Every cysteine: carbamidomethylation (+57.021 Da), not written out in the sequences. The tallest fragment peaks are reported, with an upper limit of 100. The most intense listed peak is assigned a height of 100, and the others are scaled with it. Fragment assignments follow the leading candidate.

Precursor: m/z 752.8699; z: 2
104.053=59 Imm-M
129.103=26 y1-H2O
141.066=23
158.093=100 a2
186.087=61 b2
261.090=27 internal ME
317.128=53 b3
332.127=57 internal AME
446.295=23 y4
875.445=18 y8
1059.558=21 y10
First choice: NAMEAIQADDSVLK - 90%
PTMs: none
Elemental formula: C62H105N17O24S
Calculated monoisotopic mass: 1503.7239 Da
Precursor error: +0.9 ppm
Matched intensity: 95%
Neutral mass: 1503.725 Da
Residues whose order the peaks leave open: N1-A2, A5-I6, Q7-D10, S11-K14

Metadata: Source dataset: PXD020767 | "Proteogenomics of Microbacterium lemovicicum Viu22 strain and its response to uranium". The specimen is from Microbacterium sp. LEw-1055. Shotgun proteomics of the bacterium Microbacterium lemovicicum Viu22 exposed to 10 µM uranyl nitrate versus an untreated control, sampled at 30 min, 4 h and 24 h. Proteins were identified against a database derived from the strain's complete genome. The sample: strain: Viu22. Enzyme: trypsin. Spectra were acquired on Q Exactive HF.